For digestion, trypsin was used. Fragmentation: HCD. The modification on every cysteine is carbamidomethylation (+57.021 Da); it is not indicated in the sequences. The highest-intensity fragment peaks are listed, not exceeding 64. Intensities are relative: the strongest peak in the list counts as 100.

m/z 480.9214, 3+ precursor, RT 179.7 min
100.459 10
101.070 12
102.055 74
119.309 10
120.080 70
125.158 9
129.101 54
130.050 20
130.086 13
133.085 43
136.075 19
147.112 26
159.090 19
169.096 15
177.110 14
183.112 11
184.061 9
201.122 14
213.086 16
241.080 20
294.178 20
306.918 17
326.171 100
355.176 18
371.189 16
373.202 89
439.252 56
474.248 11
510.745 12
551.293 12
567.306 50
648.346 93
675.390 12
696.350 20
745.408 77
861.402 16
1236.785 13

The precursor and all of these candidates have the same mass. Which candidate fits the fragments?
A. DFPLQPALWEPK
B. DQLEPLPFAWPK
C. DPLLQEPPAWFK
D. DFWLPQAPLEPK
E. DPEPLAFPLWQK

Option C: DPLLQEPPAWFK.

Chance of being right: 99%
What each peak is:
101.07	Imm-Q
102.06	Imm-E
120.08	Imm-F
129.10	y1-H2O
130.09	y1-NH3
147.11	y1
159.09	Imm-W
169.10	internal PA
213.09	b2
294.18	y2
326.17	b3
355.18	internal PAW
371.19	internal LQE
373.20	y6^2+
439.25	b4
551.29	y4
567.31	b5
648.35	y5
696.35	b6